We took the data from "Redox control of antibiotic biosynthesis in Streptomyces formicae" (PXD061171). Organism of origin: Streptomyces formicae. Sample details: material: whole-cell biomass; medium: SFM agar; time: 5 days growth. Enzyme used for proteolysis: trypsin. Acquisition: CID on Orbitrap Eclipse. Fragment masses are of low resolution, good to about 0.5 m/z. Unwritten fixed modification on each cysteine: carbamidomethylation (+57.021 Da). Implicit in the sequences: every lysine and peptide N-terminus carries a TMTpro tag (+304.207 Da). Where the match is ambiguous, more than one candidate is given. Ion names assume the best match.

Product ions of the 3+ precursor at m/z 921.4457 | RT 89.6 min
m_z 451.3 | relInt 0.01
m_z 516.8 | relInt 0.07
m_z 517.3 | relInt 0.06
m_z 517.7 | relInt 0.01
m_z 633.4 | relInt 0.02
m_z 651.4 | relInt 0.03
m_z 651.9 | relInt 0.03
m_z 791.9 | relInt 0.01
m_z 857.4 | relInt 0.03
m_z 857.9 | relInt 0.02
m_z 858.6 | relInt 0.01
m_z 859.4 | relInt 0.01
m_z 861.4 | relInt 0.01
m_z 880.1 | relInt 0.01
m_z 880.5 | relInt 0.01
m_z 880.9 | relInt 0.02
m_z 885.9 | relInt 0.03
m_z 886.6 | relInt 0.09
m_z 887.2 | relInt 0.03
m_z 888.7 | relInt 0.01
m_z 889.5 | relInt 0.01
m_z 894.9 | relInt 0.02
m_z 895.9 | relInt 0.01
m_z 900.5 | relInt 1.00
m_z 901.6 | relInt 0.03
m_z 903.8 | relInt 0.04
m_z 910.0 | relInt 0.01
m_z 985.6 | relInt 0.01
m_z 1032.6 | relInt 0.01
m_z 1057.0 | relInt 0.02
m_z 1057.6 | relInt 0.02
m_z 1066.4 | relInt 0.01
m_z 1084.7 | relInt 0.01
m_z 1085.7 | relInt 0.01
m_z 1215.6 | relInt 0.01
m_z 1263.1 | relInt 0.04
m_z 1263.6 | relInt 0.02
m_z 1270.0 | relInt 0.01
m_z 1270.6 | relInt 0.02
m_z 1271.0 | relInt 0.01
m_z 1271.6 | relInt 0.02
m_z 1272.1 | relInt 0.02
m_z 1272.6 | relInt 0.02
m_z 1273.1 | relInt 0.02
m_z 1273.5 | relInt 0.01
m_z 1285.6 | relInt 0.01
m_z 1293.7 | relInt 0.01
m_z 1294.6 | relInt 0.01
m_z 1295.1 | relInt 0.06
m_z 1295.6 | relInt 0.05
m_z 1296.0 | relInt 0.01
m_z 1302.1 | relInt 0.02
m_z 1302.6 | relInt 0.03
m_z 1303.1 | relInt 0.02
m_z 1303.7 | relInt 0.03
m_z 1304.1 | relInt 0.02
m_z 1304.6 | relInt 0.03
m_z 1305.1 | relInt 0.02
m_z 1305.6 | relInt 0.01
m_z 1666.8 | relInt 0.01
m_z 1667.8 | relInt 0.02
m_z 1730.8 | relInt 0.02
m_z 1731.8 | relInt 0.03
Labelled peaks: 516.8 = y8++ | 633.4 = y5+ | 651.4 = y11++ | 1295.1 = b20++ | 1304.6 = a9+
Peptide: GEFFAEVM[+15.9949]TEGPDGWRPVFDR
Confidence: fairly high
Could also be: none
Modified residues: oxidation on M8; Monoisotopic mass: 2761.3131 Da; Error: +0.8 ppm; Share of listed intensity explained: 9%; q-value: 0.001; Organism: Streptomyces formicae; Residues the ladder does not order: G1-E10, G11-D13, G14-R16, P17-D20